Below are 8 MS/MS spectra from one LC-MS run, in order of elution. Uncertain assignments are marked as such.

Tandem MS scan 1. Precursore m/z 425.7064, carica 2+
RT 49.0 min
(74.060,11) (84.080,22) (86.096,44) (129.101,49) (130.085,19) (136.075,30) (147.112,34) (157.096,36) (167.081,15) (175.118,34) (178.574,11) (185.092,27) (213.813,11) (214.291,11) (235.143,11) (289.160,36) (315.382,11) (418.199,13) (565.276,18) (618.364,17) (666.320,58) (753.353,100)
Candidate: PSTFENR, 0.99
Matched intensity: 56%
Backbone bonds with an ion: 6 of 6
Residues whose order the peaks leave open: none
Annotated peaks:
(74.060,11)(T immonium) (84.080,22)(?) (86.096,44)(?) (129.101,49)(?) (130.085,19)(?) (136.075,30)(?) (147.112,34)(?) (157.096,36)(a2) (167.081,15)(b2-H2O) (175.118,34)(y1) (178.574,11)(?) (185.092,27)(b2) (213.813,11)(?) (214.291,11)(?) (235.143,11)(?) (289.160,36)(y2) (315.382,11)(?) (418.199,13)(y3) (565.276,18)(y4) (618.364,17)(?) (666.320,58)(y5) (753.353,100)(y6)

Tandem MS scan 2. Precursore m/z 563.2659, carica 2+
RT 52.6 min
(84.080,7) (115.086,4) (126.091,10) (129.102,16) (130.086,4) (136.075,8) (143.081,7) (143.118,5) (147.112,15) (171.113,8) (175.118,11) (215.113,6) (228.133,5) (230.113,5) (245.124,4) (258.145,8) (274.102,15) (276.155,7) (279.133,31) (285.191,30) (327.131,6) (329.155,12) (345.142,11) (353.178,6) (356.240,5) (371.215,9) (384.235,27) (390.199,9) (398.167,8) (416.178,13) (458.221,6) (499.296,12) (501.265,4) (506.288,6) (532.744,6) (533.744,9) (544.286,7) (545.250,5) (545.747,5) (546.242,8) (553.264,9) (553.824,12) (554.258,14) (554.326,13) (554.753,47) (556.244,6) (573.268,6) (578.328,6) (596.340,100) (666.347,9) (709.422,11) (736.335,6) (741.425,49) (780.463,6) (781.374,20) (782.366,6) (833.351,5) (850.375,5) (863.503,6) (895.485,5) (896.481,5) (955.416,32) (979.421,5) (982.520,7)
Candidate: [+42.0106]-KC[+71.0371]DIYNEK, 0.40
Annotated peaks:
(84.080,7)(K-NH3 immonium) (115.086,4)(?) (126.091,10)(?) (129.102,16)(y1-H2O) (130.086,4)(y1-NH3) (136.075,8)(Y immonium) (143.081,7)(?) (143.118,5)(a1) (147.112,15)(y1) (171.113,8)(b1) (175.118,11)(?) (215.113,6)(?) (228.133,5)(?) (230.113,5)(?) (245.124,4)(?) (258.145,8)(y2-H2O) (274.102,15)(?) (276.155,7)(y2) (279.133,31)(?) (285.191,30)(?) (327.131,6)(?) (329.155,12)(?) (345.142,11)(?) (353.178,6)(?) (356.240,5)(?) (371.215,9)(?) (384.235,27)(?) (390.199,9)(y3) (398.167,8)(?) (416.178,13)(?) (458.221,6)(?) (499.296,12)(?) (501.265,4)(?) (506.288,6)(?) (532.744,6)(?) (533.744,9)(?) (544.286,7)(?) (545.250,5)(?) (545.747,5)(?) (546.242,8)(?) (553.264,9)(y4) (553.824,12)(?) (554.258,14)(prec-H2O^2) (554.326,13)(?) (554.753,47)(prec-NH3^2) (556.244,6)(b4-NH3) (573.268,6)(b4) (578.328,6)(?) (596.340,100)(?) (666.347,9)(y5) (709.422,11)(?) (736.335,6)(b5) (741.425,49)(?) (780.463,6)(?) (781.374,20)(y6) (782.366,6)(?) (833.351,5)(b6-NH3) (850.375,5)(b6) (863.503,6)(?) (895.485,5)(?) (896.481,5)(?) (955.416,32)(y7) (979.421,5)(b7) (982.520,7)(?)

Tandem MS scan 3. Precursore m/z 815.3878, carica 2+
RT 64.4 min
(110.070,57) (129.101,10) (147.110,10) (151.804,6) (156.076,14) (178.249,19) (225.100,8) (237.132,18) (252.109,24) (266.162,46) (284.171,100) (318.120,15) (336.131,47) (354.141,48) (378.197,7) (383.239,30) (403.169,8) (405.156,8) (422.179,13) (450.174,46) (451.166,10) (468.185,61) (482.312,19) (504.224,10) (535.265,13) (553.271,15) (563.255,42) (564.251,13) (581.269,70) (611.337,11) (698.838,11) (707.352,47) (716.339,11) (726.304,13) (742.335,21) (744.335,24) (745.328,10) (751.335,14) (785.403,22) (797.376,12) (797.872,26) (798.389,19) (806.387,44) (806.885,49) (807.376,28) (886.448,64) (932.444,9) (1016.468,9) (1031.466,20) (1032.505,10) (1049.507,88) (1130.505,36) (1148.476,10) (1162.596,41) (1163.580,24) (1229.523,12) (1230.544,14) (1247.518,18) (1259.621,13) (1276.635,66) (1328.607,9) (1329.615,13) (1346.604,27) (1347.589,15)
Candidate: ESHNLYTC[+71.0371]EVVHK, 0.90
Annotated peaks:
(110.070,57)(H immonium) (129.101,10)(y1-H2O) (147.110,10)(y1) (151.804,6)(?) (156.076,14)(?) (178.249,19)(?) (225.100,8)(internal SH) (237.132,18)(?) (252.109,24)(internal HN) (266.162,46)(y2-H2O) (284.171,100)(y2) (318.120,15)(?) (336.131,47)(b3-H2O) (354.141,48)(b3) (378.197,7)(?) (383.239,30)(y3) (403.169,8)(?) (405.156,8)(?) (422.179,13)(?) (450.174,46)(b4-H2O) (451.166,10)(?) (468.185,61)(b4) (482.312,19)(y4) (504.224,10)(?) (535.265,13)(?) (553.271,15)(a5) (563.255,42)(b5-H2O) (564.251,13)(b5-NH3) (581.269,70)(b5) (611.337,11)(?) (698.838,11)(y11-NH3^2) (707.352,47)(y11^2) (716.339,11)(a6) (726.304,13)(?) (742.335,21)(b12^2) (744.335,24)(b6) (745.328,10)(?) (751.335,14)(?) (785.403,22)(y6) (797.376,12)(?) (797.872,26)(?) (798.389,19)(?) (806.387,44)(prec-H2O^2) (806.885,49)(prec-NH3^2) (807.376,28)(?) (886.448,64)(y7) (932.444,9)(?) (1016.468,9)(?) (1031.466,20)(?) (1032.505,10)(?) (1049.507,88)(y8) (1130.505,36)(?) (1148.476,10)(b9) (1162.596,41)(y9) (1163.580,24)(?) (1229.523,12)(b10-H2O) (1230.544,14)(?) (1247.518,18)(b10) (1259.621,13)(y10-NH3) (1276.635,66)(y10) (1328.607,9)(b11-H2O) (1329.615,13)(b11-H2O M+1) (1346.604,27)(b11) (1347.589,15)(?)

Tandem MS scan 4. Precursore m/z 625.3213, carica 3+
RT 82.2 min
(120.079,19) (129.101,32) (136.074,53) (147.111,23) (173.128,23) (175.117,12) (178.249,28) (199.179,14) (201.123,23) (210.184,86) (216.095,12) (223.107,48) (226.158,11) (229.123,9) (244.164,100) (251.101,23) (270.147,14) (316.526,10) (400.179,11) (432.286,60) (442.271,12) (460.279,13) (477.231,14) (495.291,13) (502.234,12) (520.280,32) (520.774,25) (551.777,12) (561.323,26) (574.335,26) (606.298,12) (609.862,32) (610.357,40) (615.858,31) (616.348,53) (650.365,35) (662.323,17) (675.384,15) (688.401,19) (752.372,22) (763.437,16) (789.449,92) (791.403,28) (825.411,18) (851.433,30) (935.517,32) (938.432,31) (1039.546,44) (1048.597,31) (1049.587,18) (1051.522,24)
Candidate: YSGSETTVLGDIPHQIR as its M+1 isotope, 0.80
Annotated peaks:
(120.079,19)(?) (129.101,32)(?) (136.074,53)(Y immonium) (147.111,23)(?) (173.128,23)(?) (175.117,12)(y1) (178.249,28)(?) (199.179,14)(?) (201.123,23)(?) (210.184,86)(?) (216.095,12)(?) (223.107,48)(a2) (226.158,11)(?) (229.123,9)(?) (244.164,100)(?) (251.101,23)(b2) (270.147,14)(?) (316.526,10)(?) (400.179,11)(?) (432.286,60)(?) (442.271,12)(?) (460.279,13)(?) (477.231,14)(?) (495.291,13)(?) (502.234,12)(?) (520.280,32)(?) (520.774,25)(?) (551.777,12)(?) (561.323,26)(?) (574.335,26)(y10^2) (606.298,12)(?) (609.862,32)(?) (610.357,40)(?) (615.858,31)(y11-H2O^2) (616.348,53)(y11-NH3^2) (650.365,35)(y5) (662.323,17)(?) (675.384,15)(y12^2) (688.401,19)(?) (752.372,22)(?) (763.437,16)(?) (789.449,92)(?) (791.403,28)(?) (825.411,18)(?) (851.433,30)(?) (935.517,32)(y8) (938.432,31)(b9) (1039.546,44)(?) (1048.597,31)(y9) (1049.587,18)(?) (1051.522,24)(?)

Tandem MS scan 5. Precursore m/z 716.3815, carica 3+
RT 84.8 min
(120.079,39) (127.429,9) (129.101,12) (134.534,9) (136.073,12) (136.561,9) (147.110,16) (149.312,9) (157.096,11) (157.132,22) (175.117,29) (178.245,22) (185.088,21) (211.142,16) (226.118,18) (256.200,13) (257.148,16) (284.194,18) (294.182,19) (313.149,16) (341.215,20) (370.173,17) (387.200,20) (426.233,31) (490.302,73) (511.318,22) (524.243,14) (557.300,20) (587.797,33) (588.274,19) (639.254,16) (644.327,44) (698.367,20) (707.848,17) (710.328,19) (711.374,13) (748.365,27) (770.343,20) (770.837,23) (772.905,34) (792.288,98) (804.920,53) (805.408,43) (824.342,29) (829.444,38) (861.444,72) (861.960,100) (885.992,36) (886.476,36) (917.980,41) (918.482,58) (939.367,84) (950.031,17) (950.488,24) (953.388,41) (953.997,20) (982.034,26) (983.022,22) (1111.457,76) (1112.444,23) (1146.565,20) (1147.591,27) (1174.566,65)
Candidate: no confident match

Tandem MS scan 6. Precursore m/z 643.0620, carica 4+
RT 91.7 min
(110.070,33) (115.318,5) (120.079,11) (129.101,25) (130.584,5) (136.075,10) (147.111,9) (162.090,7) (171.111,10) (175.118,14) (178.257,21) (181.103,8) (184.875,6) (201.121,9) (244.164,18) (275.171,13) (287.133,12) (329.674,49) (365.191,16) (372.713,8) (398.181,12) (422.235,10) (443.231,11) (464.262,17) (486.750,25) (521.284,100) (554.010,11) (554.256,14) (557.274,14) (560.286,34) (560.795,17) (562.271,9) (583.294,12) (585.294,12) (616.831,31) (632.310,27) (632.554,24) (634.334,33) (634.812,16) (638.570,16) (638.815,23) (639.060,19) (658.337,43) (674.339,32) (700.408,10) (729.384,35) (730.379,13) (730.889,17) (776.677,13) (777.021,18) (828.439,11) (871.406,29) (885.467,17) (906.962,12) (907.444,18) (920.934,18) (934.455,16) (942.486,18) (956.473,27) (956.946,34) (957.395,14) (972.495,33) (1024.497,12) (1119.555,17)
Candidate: LKDNHATYQLDLFSGVAHGFAAR, carrying a calcium ion in place of two protons (+37.947 Da) at an undetermined site, 0.90
Annotated peaks:
(110.070,33)(H immonium) (115.318,5)(?) (120.079,11)(F immonium) (129.101,25)(?) (130.584,5)(?) (136.075,10)(Y immonium) (147.111,9)(?) (162.090,7)(?) (171.111,10)(internal VA) (175.118,14)(y1) (178.257,21)(?) (181.103,8)(?) (184.875,6)(?) (201.121,9)(?) (244.164,18)(?) (275.171,13)(?) (287.133,12)(?) (329.674,49)(y6^2) (365.191,16)(y7^2) (372.713,8)(?) (398.181,12)(?) (422.235,10)(?) (443.231,11)(y9^2) (464.262,17)(y4) (486.750,25)(y10^2) (521.284,100)(y5) (554.010,11)(?) (554.256,14)(?) (557.274,14)(?) (560.286,34)(y11^2) (560.795,17)(?) (562.271,9)(b14^3) (583.294,12)(?) (585.294,12)(?) (616.831,31)(y12^2) (632.310,27)(?) (632.554,24)(?) (634.334,33)(?) (634.812,16)(?) (638.570,16)(prec-H2O^4) (638.815,23)(prec-NH3^4) (639.060,19)(prec-NH3^4 M+1) (658.337,43)(y6) (674.339,32)(y13^2) (700.408,10)(?) (729.384,35)(y7) (730.379,13)(?) (730.889,17)(y14^2) (776.677,13)(y21^3) (777.021,18)(?) (828.439,11)(y8) (871.406,29)(b15^2) (885.467,17)(y9) (906.962,12)(?) (907.444,18)(?) (920.934,18)(b16^2) (934.455,16)(?) (942.486,18)(?) (956.473,27)(?) (956.946,34)(?) (957.395,14)(?) (972.495,33)(y10) (1024.497,12)(?) (1119.555,17)(y11)

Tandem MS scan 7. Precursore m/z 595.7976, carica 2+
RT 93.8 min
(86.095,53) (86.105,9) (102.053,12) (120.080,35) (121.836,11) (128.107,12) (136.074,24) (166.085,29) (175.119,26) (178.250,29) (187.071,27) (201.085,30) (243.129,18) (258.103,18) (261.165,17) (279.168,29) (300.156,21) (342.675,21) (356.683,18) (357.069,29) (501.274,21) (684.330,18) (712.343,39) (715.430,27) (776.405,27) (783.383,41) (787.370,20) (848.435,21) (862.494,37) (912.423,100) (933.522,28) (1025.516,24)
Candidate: HLNM(+15.99)TVAELF, 0.65
Annotated peaks:
(86.095,53)(L/I immonium) (86.105,9)(?) (102.053,12)(E immonium) (120.080,35)(F immonium) (121.836,11)(?) (128.107,12)(?) (136.074,24)(?) (166.085,29)(y1) (175.119,26)(?) (178.250,29)(?) (187.071,27)(?) (201.085,30)(internal AE) (243.129,18)(?) (258.103,18)(?) (261.165,17)(?) (279.168,29)(y2) (300.156,21)(internal VAE) (342.675,21)(?) (356.683,18)(?) (357.069,29)(?) (501.274,21)(?) (684.330,18)(?) (712.343,39)(b6) (715.430,27)(?) (776.405,27)(?) (783.383,41)(b7) (787.370,20)(?) (848.435,21)(?) (862.494,37)(?) (912.423,100)(b8) (933.522,28)(?) (1025.516,24)(b9)

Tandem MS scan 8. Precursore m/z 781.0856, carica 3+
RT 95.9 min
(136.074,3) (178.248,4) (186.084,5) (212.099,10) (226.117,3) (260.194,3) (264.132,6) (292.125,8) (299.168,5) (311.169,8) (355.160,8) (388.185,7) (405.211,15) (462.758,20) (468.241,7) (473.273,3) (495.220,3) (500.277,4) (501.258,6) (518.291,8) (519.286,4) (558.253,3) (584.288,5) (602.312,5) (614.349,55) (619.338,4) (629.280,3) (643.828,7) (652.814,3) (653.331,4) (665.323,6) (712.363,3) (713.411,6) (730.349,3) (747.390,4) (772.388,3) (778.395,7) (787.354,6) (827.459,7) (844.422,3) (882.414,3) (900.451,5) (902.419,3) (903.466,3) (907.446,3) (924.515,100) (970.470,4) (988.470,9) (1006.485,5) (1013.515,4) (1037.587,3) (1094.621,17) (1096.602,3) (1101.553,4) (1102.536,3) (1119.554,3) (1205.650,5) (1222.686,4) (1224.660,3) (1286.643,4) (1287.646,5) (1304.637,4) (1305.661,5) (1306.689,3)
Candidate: QYLITQN(+0.98)GSIQGLPNVPQELK, 0.95
Matched intensity: 81%
Backbone bonds with an ion: 14 of 20
Residues whose order the peaks leave open: Q1-Y2, N7-S9, P17-E19, L20-K21
Annotated peaks:
(136.074,3)(Y immonium) (178.248,4)(?) (186.084,5)(internal QG) (212.099,10)(internal PN) (226.117,3)(internal PQ) (260.194,3)(y2) (264.132,6)(a2) (292.125,8)(b2) (299.168,5)(y5-NH3^2) (311.169,8)(internal PNV) (355.160,8)(internal PQE) (388.185,7)(b3-NH3) (405.211,15)(b3) (462.758,20)(y8^2) (468.241,7)(internal PQEL) (473.273,3)(?) (495.220,3)(?) (500.277,4)(b4-H2O) (501.258,6)(b4-NH3) (518.291,8)(b4) (519.286,4)(?) (558.253,3)(?) (584.288,5)(?) (602.312,5)(b5-NH3) (614.349,55)(y5) (619.338,4)(b5) (629.280,3)(?) (643.828,7)(?) (652.814,3)(?) (653.331,4)(?) (665.323,6)(internal PNVPQE) (712.363,3)(?) (713.411,6)(y6) (730.349,3)(?) (747.390,4)(b6) (772.388,3)(?) (778.395,7)(?) (787.354,6)(?) (827.459,7)(y7) (844.422,3)(b7-H2O) (882.414,3)(?) (900.451,5)(?) (902.419,3)(b8-NH3) (903.466,3)(y17-H2O^2) (907.446,3)(?) (924.515,100)(y8) (970.470,4)(?) (988.470,9)(b9-H2O) (1006.485,5)(b9) (1013.515,4)(?) (1037.587,3)(y9) (1094.621,17)(y10) (1096.602,3)(?) (1101.553,4)(b10-H2O) (1102.536,3)(b10-NH3) (1119.554,3)(b10) (1205.650,5)(y11-NH3) (1222.686,4)(y11) (1224.660,3)(?) (1286.643,4)(b12-H2O) (1287.646,5)(b12-NH3) (1304.637,4)(b12) (1305.661,5)(?) (1306.689,3)(?)

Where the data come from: Sample details: organism: Saccharomyces cerevisiae. The proteins had been digested by trypsin. MS/MS fragmentation: HCD.